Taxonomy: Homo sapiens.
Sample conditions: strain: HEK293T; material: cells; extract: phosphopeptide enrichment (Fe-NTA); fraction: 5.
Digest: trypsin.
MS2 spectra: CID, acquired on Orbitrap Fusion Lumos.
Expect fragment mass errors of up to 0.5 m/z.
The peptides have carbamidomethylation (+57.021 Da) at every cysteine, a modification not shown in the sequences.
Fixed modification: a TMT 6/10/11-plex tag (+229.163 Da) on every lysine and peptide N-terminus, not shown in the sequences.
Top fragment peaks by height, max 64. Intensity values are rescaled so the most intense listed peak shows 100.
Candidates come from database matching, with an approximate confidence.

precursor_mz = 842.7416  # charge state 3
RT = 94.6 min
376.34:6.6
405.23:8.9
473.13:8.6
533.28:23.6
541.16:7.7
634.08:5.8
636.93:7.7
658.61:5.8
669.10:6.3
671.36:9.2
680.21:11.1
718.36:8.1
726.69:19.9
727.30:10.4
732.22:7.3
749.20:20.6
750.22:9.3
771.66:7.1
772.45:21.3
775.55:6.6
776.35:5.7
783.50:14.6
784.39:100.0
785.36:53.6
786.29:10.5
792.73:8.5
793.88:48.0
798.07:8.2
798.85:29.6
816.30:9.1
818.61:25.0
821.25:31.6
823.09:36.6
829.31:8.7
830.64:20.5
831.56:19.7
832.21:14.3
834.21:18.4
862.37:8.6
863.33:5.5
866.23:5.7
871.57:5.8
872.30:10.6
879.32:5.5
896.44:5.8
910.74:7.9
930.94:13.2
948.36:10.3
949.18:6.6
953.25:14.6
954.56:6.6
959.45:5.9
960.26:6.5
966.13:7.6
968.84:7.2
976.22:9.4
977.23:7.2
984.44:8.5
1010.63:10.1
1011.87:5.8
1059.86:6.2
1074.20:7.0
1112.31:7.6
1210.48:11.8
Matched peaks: 405.23 (y3 +TER), 533.28 (y5 +GA), 680.21 (y6 +F), 960.26 (y8 +LS(+79.97)), 1074.20 (y9 +N), 872.30 (y15^2), 671.36 (b4), 784.39 (b5 +I), 1010.63 (b7 +PE), 1210.48 (b9 +EA), 726.69 (b11^2 +NQ), 749.20 (y7-98), 829.31 (y7-18), 862.37 (y8-98), 879.32 (y16-98^2), 948.36 (b15-98^2), 823.09 (y14^2 or y15-98^2), 750.22 (y7-98 13C), 785.36 (b5 13C), 863.33 (y8-98 13C)
Proposed sequence: INVDIPEEANQNLS(+79.97)FGATER
Match confidence: 98%
Other candidates: none close
Mods: phosphorylation on S14 | Mass error: +1.1 ppm | Bonds covered: 9 of 19 | Organism: Homo sapiens | Precursor neutral mass: 2525.203 Da | Order not fixed by the main ion series: I1-D4, P6-E7, E8-A9, N10-Q11, L13-S14, G16-A17, T18-R20